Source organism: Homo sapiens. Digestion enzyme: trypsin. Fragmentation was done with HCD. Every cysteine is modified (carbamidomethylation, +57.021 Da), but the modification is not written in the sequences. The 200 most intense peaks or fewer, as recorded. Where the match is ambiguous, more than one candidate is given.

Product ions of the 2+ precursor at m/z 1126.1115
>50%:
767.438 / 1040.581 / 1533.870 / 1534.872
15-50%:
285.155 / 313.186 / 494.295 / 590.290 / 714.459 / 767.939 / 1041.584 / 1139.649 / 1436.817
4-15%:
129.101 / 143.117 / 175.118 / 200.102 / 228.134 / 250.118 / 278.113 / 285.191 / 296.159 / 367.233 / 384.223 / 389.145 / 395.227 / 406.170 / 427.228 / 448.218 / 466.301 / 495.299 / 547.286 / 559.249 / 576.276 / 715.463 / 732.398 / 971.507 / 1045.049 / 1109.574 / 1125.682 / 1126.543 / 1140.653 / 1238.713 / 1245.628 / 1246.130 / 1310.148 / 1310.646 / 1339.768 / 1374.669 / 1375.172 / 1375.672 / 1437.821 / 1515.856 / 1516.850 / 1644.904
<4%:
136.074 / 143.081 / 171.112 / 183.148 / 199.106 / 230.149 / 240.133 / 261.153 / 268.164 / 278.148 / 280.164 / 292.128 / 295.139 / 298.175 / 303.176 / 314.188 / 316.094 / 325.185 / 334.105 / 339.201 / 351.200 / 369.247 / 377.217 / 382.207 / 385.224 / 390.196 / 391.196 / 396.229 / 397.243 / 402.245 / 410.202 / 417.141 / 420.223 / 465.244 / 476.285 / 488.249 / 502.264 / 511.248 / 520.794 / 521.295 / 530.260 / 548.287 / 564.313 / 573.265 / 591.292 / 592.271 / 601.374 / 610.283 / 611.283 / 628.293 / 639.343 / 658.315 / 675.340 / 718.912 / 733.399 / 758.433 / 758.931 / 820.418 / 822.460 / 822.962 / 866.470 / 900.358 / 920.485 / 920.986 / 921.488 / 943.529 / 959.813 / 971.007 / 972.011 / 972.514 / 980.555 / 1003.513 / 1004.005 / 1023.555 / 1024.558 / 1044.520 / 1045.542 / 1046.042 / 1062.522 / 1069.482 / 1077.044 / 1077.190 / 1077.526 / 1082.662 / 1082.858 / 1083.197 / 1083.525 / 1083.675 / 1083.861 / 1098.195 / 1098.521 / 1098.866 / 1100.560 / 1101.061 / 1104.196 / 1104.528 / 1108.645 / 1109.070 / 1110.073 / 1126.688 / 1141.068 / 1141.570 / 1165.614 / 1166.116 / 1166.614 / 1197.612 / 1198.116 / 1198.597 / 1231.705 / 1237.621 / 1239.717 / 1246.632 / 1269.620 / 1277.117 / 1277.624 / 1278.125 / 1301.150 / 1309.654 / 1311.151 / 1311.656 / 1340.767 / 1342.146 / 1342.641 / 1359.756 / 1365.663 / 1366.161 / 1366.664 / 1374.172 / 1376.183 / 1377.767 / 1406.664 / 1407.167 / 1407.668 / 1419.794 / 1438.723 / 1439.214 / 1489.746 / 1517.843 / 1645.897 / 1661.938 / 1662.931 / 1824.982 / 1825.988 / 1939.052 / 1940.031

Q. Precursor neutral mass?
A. Mass (neutral) 2250.208 Da, computed as (m/z − 1.00728) × 2.

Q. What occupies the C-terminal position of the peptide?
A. R, arginine.

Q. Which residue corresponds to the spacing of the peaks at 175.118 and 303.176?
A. The gap amounts to 128.058; the matching residue is glutamine (Q) at residue mass 128.059.

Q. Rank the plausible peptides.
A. (carb)-VGINYQPPTVVPGGDLAKVQR
Probability: 99%

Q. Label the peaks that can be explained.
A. immonium Y = 136.074, b1+ = 143.081, int. GI-CO = 143.117, int. GI = 171.112, y1+ = 175.118, int. PT = 199.106, b2+ = 200.102, int. IN = 228.134, int. NY-CO = 250.118, int. NY = 278.113, int. PPT-H2O = 278.148, int. PTV-H2O = 280.164, int. GIN = 285.155, a3+ = 285.191, int. YQ = 292.128, int. PPT = 296.159, int. PTV = 298.175, y2+ = 303.176, b3+ = 313.186, b3+ isotope = 314.188, int. INY = 391.196, int. PPTV = 395.227, int. PPTV isotope = 396.229, int. PTVV = 397.243, y3+ = 402.245, int. NYQ = 406.170, b4-NH3+ = 410.202, b4+ = 427.228, int. GINY = 448.218, int. PPTVV = 494.295, int. PPTVV isotope = 495.299, int. PGGDLA = 511.248, y10++ = 520.794, y10++ isotope = 521.295, b5-NH3+ = 573.265, b5+ = 590.290, b5+ isotope = 591.292, y5+ = 601.374, y6+ = 714.459, y6+ isotope = 715.463, y14++ = 718.912, y15-H2O++ = 758.433, y15-NH3++ = 758.931, y15++ = 767.438, y15++ isotope = 767.939, y16-H2O++ = 822.460, y16-H2O++ isotope = 822.962, y9+ = 943.529, y10-NH3+ = 1023.555, y10-NH3+ isotope = 1024.558, y10+ = 1040.581, y10+ isotope = 1041.584, y11+ = 1139.649, y11+ isotope = 1140.653, y12+ = 1238.713, y12+ isotope = 1239.717, y13+ = 1339.768, y13+ isotope = 1340.767, y14-NH3+ = 1419.794, y14+ = 1436.817, y14+ isotope = 1437.821, y15-H2O+ = 1515.856, y15-NH3+ = 1516.850, y15-NH3+ isotope = 1517.843, y15+ = 1533.870, y15+ isotope = 1534.872, y16-NH3+ = 1644.904, y16-NH3+ isotope = 1645.897, y16+ = 1661.938, y16+ isotope = 1662.931, y17+ = 1824.982, y17+ isotope = 1825.988

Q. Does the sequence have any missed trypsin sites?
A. 1, C-terminal to K18.

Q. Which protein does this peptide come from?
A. Tubulin alpha-1A chain (TUBA1A, Q71U36), residues 353 to 373; the same sequence is also encoded elsewhere (other genes: 7).